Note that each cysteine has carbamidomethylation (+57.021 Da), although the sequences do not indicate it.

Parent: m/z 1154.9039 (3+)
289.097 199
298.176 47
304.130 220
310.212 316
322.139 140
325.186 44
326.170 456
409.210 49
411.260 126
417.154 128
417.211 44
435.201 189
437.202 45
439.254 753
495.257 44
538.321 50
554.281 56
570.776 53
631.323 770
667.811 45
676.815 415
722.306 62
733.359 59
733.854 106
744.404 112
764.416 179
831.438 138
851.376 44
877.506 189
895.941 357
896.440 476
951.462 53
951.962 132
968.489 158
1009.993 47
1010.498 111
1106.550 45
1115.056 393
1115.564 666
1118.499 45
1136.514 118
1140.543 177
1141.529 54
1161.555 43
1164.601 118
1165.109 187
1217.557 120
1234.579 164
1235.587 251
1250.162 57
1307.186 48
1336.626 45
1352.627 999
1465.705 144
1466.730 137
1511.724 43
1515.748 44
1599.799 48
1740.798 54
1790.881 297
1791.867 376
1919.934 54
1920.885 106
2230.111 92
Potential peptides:
  YASICQQNGIVPIVEPEVIPDGDHSLPVCQK (confidence 0.99)
PTMs: only the fixed ones | Mass error: -1.7 ppm | Intensity explained: 77% | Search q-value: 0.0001 | Protein: Fructose-bisphosphate aldolase (TRIADDRAFT_38271, B3S803) | Protein positions: 171-201 | Observed mass: 3461.690 Da
Peaks accounted for:
289.097: int(CQ)
298.176: int(SLP)
304.130: b3-H2O
310.212: int(IVP)
322.139: b3
326.170: int(VEP)
417.154: int(CQQ)
417.211: b4-H2O
435.201: y3
439.254: int(PIVE)
570.776: y10^2
631.323: y5
667.811: y12-H2O^2
676.815: y12^2
733.359: y13^2
744.404: y6
831.438: y7
851.376: b7
895.941: y16^2
896.440: y16^2 M+1
951.462: y8-NH3
968.489: y8
1009.993: y18^2
1010.498: y18^2 M+1
1106.550: y20-NH3^2
1115.056: y20^2
1115.564: y20^2 M+1
1118.499: b10-NH3
1140.543: y10
1164.601: y21^2
1165.109: y21^2 M+1
1217.557: b11-NH3
1234.579: b11
1352.627: y12
1465.705: y13
1790.881: y16
1919.934: y17

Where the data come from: The sample was obtained from Trichoplax sp. H2. Recorded for this sample: material: whole animals. Digestion was done with trypsin. Instrument = Q Exactive; fragmentation = HCD.